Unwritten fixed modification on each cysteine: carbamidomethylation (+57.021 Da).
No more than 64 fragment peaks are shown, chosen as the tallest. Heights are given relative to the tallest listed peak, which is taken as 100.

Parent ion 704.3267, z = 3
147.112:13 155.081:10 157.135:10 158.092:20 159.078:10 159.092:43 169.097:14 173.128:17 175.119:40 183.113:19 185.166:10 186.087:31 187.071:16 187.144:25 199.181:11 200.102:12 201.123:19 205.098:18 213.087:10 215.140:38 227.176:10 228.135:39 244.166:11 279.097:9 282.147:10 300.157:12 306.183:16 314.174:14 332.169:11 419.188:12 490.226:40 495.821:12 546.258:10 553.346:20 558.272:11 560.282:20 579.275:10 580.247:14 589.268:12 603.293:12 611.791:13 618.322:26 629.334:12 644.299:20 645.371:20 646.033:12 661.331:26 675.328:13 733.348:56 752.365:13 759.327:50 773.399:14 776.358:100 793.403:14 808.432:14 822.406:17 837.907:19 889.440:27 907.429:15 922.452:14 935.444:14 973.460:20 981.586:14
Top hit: FGVEM[Oxidation]IGANADTIDK[Carbamyl]AEDR
Reliability: highly likely, 90%
PTMs: oxidation on M5 and carbamylation on K15
Molecular formula: C87H139N25O34S
Calculated mass: 2109.9637 Da
Protein: Carbamoyl phosphate synthase large chain (carB, P38100)
Position in protein: 111-129
Taxon: Pseudomonas aeruginosa
Neutral mass: 2109.958 Da
Residues the ladder does not order: F1-G2, V3-M5, I6-N9, A10-T12, E17-D18
Assigned peaks:
175.119 → y1
419.188 → y3
490.226 → y4
661.331 → y5
776.358 → y6
889.440 → y7
205.098 → b2
580.247 → b5
935.444 → b9
158.092 → y1-NH3
644.299 → y5-NH3
759.327 → y6-NH3
973.460 → y8-NH3
629.334 → b6-CH4SO
675.328 → b6-H2O
837.907 → b16-H2O^2

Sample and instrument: Material from Pseudomonas aeruginosa BWHPSA046 was analysed. Lysate (1 mg/mL) incubated with CyC32yne 200 µM or DMSO overnight; click reaction with desthiobiotin-PEG3-azide; acetone precipitation; streptavidin enrichment; in-gel trypsin digestion; nanoLC-MS/MS on Q Exactive Plus (HCD). The digest was prepared with trypsin. Spectra were acquired on Q Exactive Plus. Multiply charged fragments may be listed at their singly charged m/z, since the data were charge-deconvoluted.